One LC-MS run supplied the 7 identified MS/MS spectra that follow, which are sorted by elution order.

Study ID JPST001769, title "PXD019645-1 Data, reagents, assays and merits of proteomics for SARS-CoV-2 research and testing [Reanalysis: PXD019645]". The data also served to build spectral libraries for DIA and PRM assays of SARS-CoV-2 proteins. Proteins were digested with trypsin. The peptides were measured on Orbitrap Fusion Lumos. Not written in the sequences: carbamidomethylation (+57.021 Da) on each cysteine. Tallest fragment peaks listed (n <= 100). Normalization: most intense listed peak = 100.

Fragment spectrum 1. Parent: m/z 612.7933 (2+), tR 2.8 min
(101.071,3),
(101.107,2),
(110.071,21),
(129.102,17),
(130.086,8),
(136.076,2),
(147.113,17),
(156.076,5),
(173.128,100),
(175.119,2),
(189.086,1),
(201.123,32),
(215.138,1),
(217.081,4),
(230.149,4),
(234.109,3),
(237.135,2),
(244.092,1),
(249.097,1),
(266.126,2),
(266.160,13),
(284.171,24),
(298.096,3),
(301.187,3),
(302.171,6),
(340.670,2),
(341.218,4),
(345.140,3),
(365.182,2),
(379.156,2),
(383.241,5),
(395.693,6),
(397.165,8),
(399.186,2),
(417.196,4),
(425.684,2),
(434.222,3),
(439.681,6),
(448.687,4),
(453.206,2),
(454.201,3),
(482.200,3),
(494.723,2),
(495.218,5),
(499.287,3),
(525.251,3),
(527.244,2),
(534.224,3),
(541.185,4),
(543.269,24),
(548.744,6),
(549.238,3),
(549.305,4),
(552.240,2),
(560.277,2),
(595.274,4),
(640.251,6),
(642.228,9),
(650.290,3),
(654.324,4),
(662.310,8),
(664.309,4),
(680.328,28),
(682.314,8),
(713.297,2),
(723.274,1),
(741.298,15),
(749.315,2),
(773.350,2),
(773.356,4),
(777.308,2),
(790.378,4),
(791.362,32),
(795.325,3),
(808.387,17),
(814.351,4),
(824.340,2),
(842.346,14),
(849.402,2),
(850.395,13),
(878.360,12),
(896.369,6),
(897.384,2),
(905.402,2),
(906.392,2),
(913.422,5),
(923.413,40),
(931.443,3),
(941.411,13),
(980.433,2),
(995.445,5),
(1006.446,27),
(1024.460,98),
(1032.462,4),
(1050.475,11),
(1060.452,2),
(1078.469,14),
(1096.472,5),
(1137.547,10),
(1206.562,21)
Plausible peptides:
1. SLTDQHCVHK (0.99)
Molecular formula: C50H81N17O17S | Intensity explained: 74% | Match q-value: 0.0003
Peak labels: 101.071 immonium Q, 101.107 immonium K, 110.071 immonium H, 129.102 y1-H2O, 130.086 y1-NH3, 147.113 y1, 173.128 a2, 189.086 int. TD-CO, 201.123 b2, 215.138 int. LT, 217.081 int. TD, 237.135 int. VH, 244.092 int. DQ, 266.126 int. QH, 266.160 y2-H2O, 284.171 y2, 298.096 int. HC, 302.171 b3, 340.670 y5++, 345.140 int. TDQ, 383.241 y3, 397.165 int. HCV, 399.186 b4-H2O, 417.196 b4, 453.206 y7-H2O++, 482.200 int. TDQH, 527.244 b5-H2O, 534.224 int. HCVH, 541.185 int. DQHC, 543.269 y4, 664.309 b6-H2O, 680.328 y5, 682.314 b6, 791.362 y6-NH3, 808.387 y6, 814.351 a7, 824.340 b7-H2O, 842.346 b7, 905.402 y7-H2O, 906.392 y7-NH3, 913.422 a8, 923.413 y7, 941.411 b8, 1006.446 y8-H2O, 1024.460 y8, 1050.475 a9, 1060.452 b9-H2O, 1078.469 b9, 1137.547 y9

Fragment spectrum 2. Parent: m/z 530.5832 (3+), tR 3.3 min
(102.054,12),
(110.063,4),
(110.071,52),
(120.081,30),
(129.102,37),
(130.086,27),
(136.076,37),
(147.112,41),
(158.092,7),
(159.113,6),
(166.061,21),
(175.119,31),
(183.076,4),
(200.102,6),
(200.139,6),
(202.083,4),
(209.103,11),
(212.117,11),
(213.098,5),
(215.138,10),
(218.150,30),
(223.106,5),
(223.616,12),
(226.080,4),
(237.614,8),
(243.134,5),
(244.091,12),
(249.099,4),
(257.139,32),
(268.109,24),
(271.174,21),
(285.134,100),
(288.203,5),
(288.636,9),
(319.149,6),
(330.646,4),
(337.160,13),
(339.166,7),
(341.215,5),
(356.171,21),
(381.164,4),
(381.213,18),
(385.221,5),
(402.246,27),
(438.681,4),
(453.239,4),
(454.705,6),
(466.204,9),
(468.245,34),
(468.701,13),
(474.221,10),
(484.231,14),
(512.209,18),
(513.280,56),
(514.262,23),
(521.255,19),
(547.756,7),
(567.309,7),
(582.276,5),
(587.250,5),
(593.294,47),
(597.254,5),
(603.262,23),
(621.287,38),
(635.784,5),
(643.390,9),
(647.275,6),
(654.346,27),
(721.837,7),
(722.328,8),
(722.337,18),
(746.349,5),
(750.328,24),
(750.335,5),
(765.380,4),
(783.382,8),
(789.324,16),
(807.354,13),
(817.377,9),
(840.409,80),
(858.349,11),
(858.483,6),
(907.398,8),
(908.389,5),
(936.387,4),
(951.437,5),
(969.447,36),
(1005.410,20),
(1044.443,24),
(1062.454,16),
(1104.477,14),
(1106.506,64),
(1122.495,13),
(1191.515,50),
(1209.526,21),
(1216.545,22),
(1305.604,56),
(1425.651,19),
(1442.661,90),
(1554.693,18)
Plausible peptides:
1. FHAQHEGESVSYAK (0.99)
Molecular formula: C70H100N20O23 | Intensity explained: 68% | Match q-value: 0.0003
Peak labels: 102.054 immonium E, 110.071 immonium H, 120.081 immonium F, 129.102 y1-H2O, 130.086 y1-NH3, 136.076 immonium Y, 147.112 y1, 200.102 int. AQ, 200.139 y2-H2O, 209.103 int. HA, 218.150 y2, 257.139 a2, 285.134 b2, 337.160 int. HAQ, 356.171 b3, 381.213 y3, 466.204 int. AQHE, 468.245 y4, 468.701 b8++, 474.221 int. HAQH, 484.231 b4, 512.209 b9++, 567.309 y5, 593.294 a5, 621.287 b5, 654.346 y6, 721.837 y13++, 722.328 b13++, 722.337 a6, 750.335 b6, 765.380 y7-H2O, 783.382 y7, 807.354 b7, 840.409 y8, 936.387 b8, 951.437 y9-H2O, 969.447 y9, 1005.410 b9-H2O, 1104.477 b10-H2O, 1106.506 y10, 1122.495 b10, 1191.515 b11-H2O, 1209.526 b11, 1216.545 y11-H2O, 1305.604 y12, 1425.651 y13-NH3, 1442.661 y13

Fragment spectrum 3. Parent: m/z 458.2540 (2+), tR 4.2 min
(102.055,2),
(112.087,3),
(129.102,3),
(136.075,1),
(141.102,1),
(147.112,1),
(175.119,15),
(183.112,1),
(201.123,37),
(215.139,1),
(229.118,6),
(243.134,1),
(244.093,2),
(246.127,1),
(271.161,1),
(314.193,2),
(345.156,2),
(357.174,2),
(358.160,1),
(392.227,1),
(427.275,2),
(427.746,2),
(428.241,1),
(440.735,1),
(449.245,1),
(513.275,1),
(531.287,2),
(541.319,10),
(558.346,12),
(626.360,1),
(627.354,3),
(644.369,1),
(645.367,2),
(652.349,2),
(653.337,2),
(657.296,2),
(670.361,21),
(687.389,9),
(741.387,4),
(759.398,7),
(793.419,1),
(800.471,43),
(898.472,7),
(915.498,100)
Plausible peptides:
1. DIENLRR (0.98)
Molecular formula: C37H66N14O13 | Intensity explained: 86% | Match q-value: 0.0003
Peak labels: 102.055 immonium E, 112.087 immonium R-NH3, 175.119 y1, 201.123 a2, 215.139 int. IE-CO, 229.118 b2, 243.134 int. IE, 244.093 int. EN, 271.161 y4-NH3++, 314.193 y2-NH3, 357.174 int. IEN, 358.160 b3, 392.227 y6-NH3++, 427.275 y3-NH3, 449.245 p-H2O++, 513.275 int. ENLR, 541.319 y4-NH3, 558.346 y4, 670.361 y5-NH3, 687.389 y5, 741.387 b6, 800.471 y6, 915.498 p

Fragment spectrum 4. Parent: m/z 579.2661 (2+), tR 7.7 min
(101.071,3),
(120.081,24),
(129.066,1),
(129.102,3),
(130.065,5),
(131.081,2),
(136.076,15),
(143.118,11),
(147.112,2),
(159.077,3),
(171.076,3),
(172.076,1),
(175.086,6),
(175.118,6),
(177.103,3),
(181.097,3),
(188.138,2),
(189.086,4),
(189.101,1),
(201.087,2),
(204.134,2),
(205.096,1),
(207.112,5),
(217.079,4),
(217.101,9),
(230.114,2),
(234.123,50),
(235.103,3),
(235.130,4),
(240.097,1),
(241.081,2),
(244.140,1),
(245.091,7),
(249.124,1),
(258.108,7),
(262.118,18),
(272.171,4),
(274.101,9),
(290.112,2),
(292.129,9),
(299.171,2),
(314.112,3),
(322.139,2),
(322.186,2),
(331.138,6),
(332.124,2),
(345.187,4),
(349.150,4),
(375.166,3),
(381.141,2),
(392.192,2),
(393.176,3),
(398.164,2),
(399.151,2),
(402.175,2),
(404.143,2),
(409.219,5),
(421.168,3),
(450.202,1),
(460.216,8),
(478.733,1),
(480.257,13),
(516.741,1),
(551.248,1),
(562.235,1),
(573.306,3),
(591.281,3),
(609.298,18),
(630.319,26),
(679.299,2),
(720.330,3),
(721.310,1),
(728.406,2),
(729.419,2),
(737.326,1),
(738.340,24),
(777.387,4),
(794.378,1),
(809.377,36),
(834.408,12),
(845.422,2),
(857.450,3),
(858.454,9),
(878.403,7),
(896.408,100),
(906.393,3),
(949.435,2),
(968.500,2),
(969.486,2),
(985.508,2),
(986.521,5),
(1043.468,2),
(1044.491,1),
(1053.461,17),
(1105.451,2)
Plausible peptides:
1. NFSAEEASFR (0.99)
Molecular formula: C50H72N14O18 | Intensity explained: 55% | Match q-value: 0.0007
Peak labels: 120.081 immonium F, 131.081 int. SA-CO, 159.077 int. SA, 175.118 y1, 201.087 int. AE, 234.123 a2, 245.091 b2-NH3, 262.118 b2, 322.186 y2, 331.138 b3-H2O, 332.124 b3-NH3, 349.150 b3, 392.192 y3-NH3, 402.175 b4-H2O, 409.219 y3, 480.257 y4, 591.281 y5-H2O, 609.298 y5, 720.330 y6-H2O, 721.310 y6-NH3, 738.340 y6, 809.377 y7, 878.403 y8-H2O, 896.408 y8, 1043.468 y9

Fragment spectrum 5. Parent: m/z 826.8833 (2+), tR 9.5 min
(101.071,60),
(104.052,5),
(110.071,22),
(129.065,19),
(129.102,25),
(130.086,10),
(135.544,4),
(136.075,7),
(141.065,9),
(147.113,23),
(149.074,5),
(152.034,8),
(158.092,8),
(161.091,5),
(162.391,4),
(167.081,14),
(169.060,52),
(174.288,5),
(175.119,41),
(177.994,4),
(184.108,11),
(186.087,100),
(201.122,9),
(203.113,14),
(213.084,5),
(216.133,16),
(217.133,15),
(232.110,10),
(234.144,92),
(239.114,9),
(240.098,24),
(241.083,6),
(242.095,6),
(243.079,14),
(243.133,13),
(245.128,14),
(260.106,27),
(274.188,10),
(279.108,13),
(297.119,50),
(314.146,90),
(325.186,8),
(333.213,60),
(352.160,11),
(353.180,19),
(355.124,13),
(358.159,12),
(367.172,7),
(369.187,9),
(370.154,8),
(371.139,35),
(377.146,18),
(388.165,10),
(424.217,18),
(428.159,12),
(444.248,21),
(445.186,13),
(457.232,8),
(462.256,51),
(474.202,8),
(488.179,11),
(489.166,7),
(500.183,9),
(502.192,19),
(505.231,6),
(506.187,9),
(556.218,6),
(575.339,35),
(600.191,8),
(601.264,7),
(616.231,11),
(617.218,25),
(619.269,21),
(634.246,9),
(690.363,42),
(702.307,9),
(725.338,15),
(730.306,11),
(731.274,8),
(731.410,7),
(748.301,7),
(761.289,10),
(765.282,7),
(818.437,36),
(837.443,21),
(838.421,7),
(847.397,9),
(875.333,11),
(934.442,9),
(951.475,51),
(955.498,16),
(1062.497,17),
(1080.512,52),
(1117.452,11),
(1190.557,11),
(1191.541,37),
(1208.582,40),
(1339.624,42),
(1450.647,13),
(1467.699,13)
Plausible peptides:
1. GQQMQENFDIEVSK (0.99)
Molecular formula: C69H109N19O26S | Intensity explained: 61% | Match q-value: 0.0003
Peak labels: 101.071 immonium Q, 104.052 immonium M, 129.102 y1-H2O, 130.086 y1-NH3, 147.113 y1, 158.092 a2, 169.060 b2-NH3, 186.087 b2, 216.133 y2-H2O, 232.110 int. QM-CO, 234.144 y2, 243.133 int. IE, 260.106 int. QM, 297.119 b3-NH3, 314.146 b3, 333.213 y3, 358.159 int. DIE, 377.146 int. NFD, 388.165 int. QQM, 428.159 b4-NH3, 444.248 y4-H2O, 445.186 b4, 457.232 int. DIEV, 462.256 y4, 505.231 int. FDIE, 506.187 int. ENFD, 556.218 b5-NH3, 575.339 y5, 690.363 y6, 725.338 y12-H2O++, 837.443 y7, 934.442 y8-NH3, 951.475 y8, 1080.512 y9, 1190.557 y10-H2O, 1191.541 y10-NH3, 1208.582 y10, 1339.624 y11, 1450.647 y12-NH3

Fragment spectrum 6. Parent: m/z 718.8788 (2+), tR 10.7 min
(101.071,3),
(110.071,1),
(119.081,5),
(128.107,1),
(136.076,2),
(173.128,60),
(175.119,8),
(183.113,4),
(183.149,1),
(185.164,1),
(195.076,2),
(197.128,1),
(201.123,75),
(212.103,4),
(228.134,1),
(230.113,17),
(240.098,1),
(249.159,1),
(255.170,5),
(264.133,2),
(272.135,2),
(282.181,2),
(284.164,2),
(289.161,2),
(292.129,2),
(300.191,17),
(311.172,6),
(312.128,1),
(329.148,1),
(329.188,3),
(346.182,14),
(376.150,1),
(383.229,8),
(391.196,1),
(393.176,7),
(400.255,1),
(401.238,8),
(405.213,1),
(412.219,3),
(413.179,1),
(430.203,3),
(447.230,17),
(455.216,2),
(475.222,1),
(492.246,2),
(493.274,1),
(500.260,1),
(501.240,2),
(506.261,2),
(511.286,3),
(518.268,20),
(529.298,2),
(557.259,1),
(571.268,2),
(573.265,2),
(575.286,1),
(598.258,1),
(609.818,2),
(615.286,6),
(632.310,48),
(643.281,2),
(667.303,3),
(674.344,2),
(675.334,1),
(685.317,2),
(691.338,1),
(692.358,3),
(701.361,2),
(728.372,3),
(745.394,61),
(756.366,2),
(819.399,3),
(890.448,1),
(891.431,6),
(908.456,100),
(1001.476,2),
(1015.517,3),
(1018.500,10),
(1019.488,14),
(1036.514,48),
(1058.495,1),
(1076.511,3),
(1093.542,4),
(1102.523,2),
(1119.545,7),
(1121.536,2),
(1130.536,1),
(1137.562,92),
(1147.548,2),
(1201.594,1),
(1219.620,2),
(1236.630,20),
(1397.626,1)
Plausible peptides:
1. SLVTQYLNATGNR (0.99)
Molecular formula: C61H101N19O21 | Intensity explained: 88% | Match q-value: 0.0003
Peak labels: 101.071 immonium Q, 136.076 immonium Y, 173.128 a2, 175.119 y1, 183.113 b2-H2O, 201.123 b2, 212.103 int. TQ-H2O, 228.134 int. LN, 230.113 int. TQ, 264.133 int. QY-CO, 272.135 y2-NH3, 282.181 b3-H2O, 289.161 y2, 292.129 int. QY, 300.191 b3, 346.182 y3, 383.229 b4-H2O, 391.196 int. YLN, 393.176 int. TQY, 401.238 b4, 405.213 int. QYL, 430.203 y4-NH3, 447.230 y4, 492.246 int. VTQY, 500.260 y5-H2O, 501.240 y5-NH3, 506.261 int. TQYL, 511.286 b5-H2O, 518.268 y5, 529.298 b5, 609.818 y11-H2O++, 615.286 y6-NH3, 632.310 y6, 674.344 b6-H2O, 675.334 b6-NH3, 692.358 b6, 728.372 y7-NH3, 745.394 y7, 890.448 y8-H2O, 891.431 y8-NH3, 908.456 y8, 1018.500 y9-H2O, 1019.488 y9-NH3, 1036.514 y9, 1119.545 y10-H2O, 1137.562 y10, 1236.630 y11

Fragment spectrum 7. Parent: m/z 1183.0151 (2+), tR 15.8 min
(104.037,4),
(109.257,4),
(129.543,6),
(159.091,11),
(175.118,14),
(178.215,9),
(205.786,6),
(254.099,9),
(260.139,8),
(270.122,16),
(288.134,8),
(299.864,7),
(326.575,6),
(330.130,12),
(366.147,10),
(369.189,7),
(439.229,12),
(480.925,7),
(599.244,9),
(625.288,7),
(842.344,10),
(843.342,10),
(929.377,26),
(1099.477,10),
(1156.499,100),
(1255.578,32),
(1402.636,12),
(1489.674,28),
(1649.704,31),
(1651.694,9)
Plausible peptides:
1. WTVDDVCSFVGGLSGCGEYTR (0.99)
Molecular formula: C101H149N27O35S2 | Intensity explained: 83% | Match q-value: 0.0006
Peak labels: 159.091 immonium W, 175.118 y1, 260.139 a2, 270.122 b2-H2O, 288.134 b2, 330.130 int. VDD, 369.189 b3-H2O, 439.229 y3, 599.244 b5-H2O, 625.288 y5, 842.344 y7, 843.342 y7 isotope, 929.377 y8, 1099.477 y10, 1156.499 y11, 1255.578 y12, 1402.636 y13, 1489.674 y14, 1649.704 y15